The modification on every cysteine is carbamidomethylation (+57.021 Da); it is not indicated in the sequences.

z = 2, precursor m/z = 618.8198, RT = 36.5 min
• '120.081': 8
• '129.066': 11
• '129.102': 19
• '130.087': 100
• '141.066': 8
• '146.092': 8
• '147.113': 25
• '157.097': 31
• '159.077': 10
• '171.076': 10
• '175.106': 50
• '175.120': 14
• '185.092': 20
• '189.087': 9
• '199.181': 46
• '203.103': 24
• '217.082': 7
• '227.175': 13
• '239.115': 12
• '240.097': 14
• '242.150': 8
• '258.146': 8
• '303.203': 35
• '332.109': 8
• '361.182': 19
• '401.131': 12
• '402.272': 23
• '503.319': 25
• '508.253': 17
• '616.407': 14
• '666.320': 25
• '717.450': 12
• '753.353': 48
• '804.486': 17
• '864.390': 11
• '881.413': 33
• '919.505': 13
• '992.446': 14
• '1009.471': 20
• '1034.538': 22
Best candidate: TTDDSTLTVGVK (prob. 0.99)
Mods: none; Cleavages seen: 9 of 11; Residues whose order the peaks leave open: G10-V11
Peaks accounted for:
y1-NH3	130.09
a2	175.11
y3	303.20
internal VG	157.10
y5	503.32
y1	147.11
b2	203.10
y4	402.27
y10	1034.54
b2-H2O	185.09
y1-H2O	129.10
y8	804.49
y6	616.41
y9	919.51
y7	717.45
internal ST-H2O	171.08
internal ST	189.09
internal TDD	332.11
internal TVG	258.15
internal TD	217.08
Apparently also in the isolation window: LLQQSGTFGER/2 at m/z 618.32, with y1 175.12, b2 227.18, y3 361.18, y4 508.25, y6 666.32, y7 753.35, y8 881.41, y9 1009.47

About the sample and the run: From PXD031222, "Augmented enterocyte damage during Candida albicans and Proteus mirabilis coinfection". Organisms in this study: Candida albicans and Proteus mirabilis HI4320. Sample details: strain: HI4320; medium: KBM cell culture medium; treatment: none (unconditioned medium); time: 5 h. Protein digestion was performed with trypsin. Source instrument: Q Exactive HF.